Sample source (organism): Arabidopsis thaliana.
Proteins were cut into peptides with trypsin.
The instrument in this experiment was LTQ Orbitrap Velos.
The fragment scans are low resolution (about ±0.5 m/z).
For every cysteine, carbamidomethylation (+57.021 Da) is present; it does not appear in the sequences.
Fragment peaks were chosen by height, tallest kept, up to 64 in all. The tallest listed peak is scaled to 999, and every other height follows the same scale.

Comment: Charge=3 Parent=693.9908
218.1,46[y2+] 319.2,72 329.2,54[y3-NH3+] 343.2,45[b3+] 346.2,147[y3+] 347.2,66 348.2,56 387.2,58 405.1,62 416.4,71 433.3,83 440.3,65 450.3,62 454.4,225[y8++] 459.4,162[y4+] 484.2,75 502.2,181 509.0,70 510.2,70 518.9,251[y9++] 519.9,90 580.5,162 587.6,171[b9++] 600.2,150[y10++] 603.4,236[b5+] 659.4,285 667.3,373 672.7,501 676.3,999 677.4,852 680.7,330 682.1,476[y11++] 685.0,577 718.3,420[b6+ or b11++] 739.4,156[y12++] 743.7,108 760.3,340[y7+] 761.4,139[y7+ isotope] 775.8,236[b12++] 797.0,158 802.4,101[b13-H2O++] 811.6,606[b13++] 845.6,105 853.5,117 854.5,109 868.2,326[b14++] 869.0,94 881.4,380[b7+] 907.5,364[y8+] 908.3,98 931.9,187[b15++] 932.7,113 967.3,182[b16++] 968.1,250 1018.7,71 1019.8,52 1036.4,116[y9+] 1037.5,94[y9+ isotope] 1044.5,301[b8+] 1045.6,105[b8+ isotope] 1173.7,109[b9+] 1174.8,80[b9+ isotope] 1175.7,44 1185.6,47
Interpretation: [Acetyl]-KTAFIDYYEM[Oxidation]DDALQAK (toss-up); alternatively K[Acetyl]TAFIDYYEM[Oxidation]DDALQAK (long shot)